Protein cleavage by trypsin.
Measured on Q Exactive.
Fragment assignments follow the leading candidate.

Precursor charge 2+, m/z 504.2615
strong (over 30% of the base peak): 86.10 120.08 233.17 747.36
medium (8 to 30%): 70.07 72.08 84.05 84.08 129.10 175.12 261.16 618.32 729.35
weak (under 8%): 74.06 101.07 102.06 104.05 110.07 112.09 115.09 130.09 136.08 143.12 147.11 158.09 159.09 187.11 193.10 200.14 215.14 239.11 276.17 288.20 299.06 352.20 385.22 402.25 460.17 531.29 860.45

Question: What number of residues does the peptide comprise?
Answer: It has 8 residues.

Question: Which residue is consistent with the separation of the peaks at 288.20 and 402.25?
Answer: A residue mass of 114.04, that of asparagine (N), matches the observed gap of 114.05.

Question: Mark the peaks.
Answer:
120.08: immonium F
86.10: immonium L/I
233.17: a2
747.36: y6
618.32: y5
175.12: y1
729.35: y6-H2O
84.05: immonium E-H2O
261.16: b2
402.25: y3
102.06: immonium E
860.45: y7
158.09: y1-NH3
288.20: y2
531.29: y4
112.09: immonium R-NH3
460.17: int. ESEN
385.22: y3-NH3

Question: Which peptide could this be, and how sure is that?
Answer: FIESENIR (99%)